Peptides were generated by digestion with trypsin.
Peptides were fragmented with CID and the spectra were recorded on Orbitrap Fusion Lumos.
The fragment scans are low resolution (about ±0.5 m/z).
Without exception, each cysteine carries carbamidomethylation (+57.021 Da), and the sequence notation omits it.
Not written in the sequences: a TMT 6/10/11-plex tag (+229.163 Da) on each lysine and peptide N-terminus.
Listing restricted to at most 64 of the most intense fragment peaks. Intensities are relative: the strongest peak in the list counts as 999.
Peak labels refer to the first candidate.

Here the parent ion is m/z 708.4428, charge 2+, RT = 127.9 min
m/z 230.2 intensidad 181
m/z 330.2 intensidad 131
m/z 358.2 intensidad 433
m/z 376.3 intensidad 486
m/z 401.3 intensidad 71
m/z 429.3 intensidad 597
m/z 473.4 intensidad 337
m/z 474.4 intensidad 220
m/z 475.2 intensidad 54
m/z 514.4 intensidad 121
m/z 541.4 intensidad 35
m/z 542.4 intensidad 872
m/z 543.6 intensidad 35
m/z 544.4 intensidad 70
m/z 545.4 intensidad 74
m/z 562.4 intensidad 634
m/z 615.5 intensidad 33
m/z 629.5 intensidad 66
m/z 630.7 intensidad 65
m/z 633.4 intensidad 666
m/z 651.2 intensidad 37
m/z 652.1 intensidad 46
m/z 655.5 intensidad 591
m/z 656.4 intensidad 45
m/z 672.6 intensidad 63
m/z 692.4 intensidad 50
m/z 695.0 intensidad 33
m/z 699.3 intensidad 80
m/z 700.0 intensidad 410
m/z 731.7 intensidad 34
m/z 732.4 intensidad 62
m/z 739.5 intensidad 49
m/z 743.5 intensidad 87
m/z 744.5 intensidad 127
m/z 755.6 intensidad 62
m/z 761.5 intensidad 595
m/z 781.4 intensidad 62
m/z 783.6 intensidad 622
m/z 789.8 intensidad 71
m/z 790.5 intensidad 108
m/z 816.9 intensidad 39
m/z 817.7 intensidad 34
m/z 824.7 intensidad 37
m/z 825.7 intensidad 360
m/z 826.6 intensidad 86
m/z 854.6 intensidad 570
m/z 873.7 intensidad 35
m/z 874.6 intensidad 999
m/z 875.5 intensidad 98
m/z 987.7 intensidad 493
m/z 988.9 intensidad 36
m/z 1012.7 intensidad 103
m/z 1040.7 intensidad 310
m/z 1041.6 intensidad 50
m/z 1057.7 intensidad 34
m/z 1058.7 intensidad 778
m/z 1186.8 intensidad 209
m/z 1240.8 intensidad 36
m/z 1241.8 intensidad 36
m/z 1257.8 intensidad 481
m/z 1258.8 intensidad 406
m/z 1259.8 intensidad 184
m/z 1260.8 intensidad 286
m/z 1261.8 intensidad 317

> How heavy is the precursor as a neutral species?
A neutral mass of 1414.871 Da follows from (m/z − 1.00728) × 2.

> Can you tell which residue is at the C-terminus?
Lysine, i.e. K.

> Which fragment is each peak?
y1 +K 376.3
y2 +W 562.4
y3 +A 633.4
y4 +Q 761.5
y5 +L 874.6
y6 +I 987.7
y7 +A 1058.7
b1 +Q 358.2
b2 +A 429.3
b3 +I 542.4
b4 +L 655.5
b5 +Q 783.6
b6 +A 854.6
b7 +W 1040.7
y2-H2O 544.4
y2-NH3 545.4
y3-H2O 615.5
y4-H2O 743.5
y4-NH3 744.5
a1 330.2
a2 401.3
a3 514.4
a5 755.6
a7 1012.7
b3 iso1 543.6
b4 iso1 656.4
y5 iso1 875.5
y6 iso1 988.9

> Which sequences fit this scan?
QAILQAWK
Match probability: 0.99

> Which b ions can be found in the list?
b1, b2, b3, b4, b5, b6 and b7.